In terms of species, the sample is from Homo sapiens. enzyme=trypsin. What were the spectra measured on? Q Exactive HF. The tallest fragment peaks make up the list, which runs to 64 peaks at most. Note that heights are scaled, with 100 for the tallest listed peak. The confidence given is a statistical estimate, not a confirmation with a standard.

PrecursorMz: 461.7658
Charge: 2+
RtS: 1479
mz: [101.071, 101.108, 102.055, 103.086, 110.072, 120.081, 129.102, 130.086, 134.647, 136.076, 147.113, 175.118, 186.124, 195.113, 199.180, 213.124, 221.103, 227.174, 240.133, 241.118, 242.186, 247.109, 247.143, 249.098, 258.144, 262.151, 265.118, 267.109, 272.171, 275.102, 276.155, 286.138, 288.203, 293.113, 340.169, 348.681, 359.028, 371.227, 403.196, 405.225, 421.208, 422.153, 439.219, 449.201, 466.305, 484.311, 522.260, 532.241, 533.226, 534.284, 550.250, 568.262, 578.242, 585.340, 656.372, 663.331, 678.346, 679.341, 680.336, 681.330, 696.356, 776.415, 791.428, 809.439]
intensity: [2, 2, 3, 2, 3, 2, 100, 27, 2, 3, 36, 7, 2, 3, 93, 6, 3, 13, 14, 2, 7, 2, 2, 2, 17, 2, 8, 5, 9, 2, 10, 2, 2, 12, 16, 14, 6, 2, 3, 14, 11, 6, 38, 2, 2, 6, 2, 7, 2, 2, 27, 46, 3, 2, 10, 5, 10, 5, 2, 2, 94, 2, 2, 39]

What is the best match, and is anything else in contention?
LLKEYEK (0.99)

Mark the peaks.
imm. K at 101.108; imm. E at 102.055; y1-H2O at 129.102; y1-NH3 at 130.086; imm. Y at 136.076; y1 at 147.113; a2 at 199.180; b2 at 227.174; LK internal at 242.186; y2-H2O at 258.144; EY-CO internal at 265.118; EY-H2O internal at 275.102; y2 at 276.155; EY internal at 293.113; y5-NH3 2+ at 340.169; y5 2+ at 348.681; LKE internal at 371.227; y6 2+ at 405.225; y3-H2O at 421.208; EYE internal at 422.153; y3 at 439.219; b4-H2O at 466.305; b4 at 484.311; y4-H2O at 550.250; y4 at 568.262; y5-H2O at 678.346; y5 at 696.356; b6 at 776.415; y6-H2O at 791.428; y6 at 809.439